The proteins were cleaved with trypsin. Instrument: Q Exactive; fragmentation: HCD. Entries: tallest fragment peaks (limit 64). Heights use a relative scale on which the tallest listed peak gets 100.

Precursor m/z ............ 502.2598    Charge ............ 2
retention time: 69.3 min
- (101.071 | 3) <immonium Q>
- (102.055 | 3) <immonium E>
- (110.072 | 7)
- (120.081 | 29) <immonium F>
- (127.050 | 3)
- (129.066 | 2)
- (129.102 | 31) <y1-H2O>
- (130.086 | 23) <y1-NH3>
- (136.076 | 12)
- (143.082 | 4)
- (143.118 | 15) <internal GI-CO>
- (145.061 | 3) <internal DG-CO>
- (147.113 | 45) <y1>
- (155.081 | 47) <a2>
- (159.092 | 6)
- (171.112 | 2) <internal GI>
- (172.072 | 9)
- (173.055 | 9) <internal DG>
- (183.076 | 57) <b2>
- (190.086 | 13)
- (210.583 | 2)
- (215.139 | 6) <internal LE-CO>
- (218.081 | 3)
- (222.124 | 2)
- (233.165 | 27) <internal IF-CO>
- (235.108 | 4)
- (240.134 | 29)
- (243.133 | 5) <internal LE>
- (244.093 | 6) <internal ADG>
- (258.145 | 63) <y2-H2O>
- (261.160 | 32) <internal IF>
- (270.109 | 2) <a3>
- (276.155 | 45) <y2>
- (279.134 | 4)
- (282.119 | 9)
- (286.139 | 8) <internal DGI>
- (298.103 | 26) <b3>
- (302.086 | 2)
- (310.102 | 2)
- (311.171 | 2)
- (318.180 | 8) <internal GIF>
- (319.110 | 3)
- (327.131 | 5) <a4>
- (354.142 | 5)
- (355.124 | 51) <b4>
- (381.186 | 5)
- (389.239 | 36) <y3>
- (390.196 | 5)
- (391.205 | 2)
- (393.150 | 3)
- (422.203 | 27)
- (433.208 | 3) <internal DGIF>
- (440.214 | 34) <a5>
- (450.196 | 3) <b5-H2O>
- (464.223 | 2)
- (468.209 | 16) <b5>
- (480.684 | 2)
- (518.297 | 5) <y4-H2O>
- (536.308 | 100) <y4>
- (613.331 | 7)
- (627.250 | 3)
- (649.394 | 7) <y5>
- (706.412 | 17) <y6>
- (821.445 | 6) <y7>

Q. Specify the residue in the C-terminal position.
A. Lysine, K.

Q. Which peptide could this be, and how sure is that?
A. [-17.0265]-QADGIFLEK
Estimated confidence: confident, 99%
Next best: n/a